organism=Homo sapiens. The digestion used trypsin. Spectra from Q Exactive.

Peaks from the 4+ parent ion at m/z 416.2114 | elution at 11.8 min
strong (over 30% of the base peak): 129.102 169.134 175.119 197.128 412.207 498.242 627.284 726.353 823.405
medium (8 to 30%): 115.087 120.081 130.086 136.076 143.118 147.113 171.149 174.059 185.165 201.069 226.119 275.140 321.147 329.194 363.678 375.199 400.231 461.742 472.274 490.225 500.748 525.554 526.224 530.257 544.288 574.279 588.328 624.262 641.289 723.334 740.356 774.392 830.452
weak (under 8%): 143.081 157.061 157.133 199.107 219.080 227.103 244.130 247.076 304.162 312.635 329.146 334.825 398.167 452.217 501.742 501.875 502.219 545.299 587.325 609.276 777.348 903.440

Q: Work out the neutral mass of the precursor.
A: From (m/z − 1.00728) × 4 we get 1660.816 Da.

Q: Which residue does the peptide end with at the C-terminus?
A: R, arginine.

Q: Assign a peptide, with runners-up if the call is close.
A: DKDGPQVVPVEGHER
Confidence: confident, 98%

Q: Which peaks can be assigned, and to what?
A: y1 175.119, y2 304.162, y4 498.242, y5 627.284, y6 726.353, y6^2 363.678, y7 823.405, y7^2 412.207, y7^3 275.140, y8^2 461.742, b2 244.130, b6 641.289, b6^2 321.147, b7 740.356, y5-18 609.276, b2-18 226.119, b2-17 227.103, b4-18 398.167, b6-17 624.262, b6-17^2 312.635, b7-17 723.334, int(VP-28) 169.134, int(VP) 197.128

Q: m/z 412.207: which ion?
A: The signal at m/z 412.207 is annotated y7^2: the last 7 residues (PVEGHER), charge 2+.